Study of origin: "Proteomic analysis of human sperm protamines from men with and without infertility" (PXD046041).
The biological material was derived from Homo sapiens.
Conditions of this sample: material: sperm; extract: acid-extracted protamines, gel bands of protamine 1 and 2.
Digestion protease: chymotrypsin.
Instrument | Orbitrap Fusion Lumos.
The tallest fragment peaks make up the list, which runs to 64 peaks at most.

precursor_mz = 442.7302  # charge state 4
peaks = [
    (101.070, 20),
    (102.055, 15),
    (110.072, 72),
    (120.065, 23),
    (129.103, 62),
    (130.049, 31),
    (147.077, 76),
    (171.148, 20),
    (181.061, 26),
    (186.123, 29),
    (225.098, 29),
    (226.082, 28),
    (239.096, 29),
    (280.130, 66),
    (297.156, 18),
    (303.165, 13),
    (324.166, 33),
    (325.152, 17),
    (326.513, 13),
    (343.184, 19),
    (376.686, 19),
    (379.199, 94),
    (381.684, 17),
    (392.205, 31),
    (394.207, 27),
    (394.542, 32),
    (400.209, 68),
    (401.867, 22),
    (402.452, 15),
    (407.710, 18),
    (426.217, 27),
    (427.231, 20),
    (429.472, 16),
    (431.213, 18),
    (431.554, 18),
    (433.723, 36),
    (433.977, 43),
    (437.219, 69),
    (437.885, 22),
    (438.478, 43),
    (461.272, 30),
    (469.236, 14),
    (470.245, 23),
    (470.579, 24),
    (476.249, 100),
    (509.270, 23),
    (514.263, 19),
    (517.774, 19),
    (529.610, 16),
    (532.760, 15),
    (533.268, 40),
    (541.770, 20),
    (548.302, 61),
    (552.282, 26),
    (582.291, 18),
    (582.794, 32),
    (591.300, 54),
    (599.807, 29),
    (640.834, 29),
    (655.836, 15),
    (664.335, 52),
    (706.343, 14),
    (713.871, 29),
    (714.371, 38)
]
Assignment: QNVVEVREEHSSKVQ (0.99)
Mods: none; Calculated mass: 1766.8911 Da; Error: +0.3 ppm; Backbone bonds with an ion: 9 of 14; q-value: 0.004; Protein's organism: Homo sapiens; Measured neutral mass: 1766.892 Da; Cleavage: one end was not made by the enzyme; Residues the ladder does not order: Q1-N2, V6-E8, S12-V14
Annotation: 147.077 y1 | 461.272 y4 | 548.302 y5 | 343.184 y6(2+) | 407.710 y7(2+) | 599.807 y10(2+) | 400.209 y10(3+) | 664.335 y11(2+) | 713.871 y12(2+) | 476.249 y12(3+) | 509.270 y13(3+) | 130.049 y1-NH3 | 541.770 y9-NH3(2+) | 591.300 y10-NH3(2+) | 225.098 b2-H2O | 226.082 b2-NH3 | 324.166 b3-H2O | 325.152 b3-NH3 | 552.282 b5-H2O | 469.236 b8-NH3(2+) | 533.268 b9-H2O(2+) | 101.070 a1 | 438.478 prec-NH3(4+) | 303.165 int. SSK | 514.263 int. EVRE | 102.055 immonium E | 110.072 immonium H | 714.371 y12(2+)+i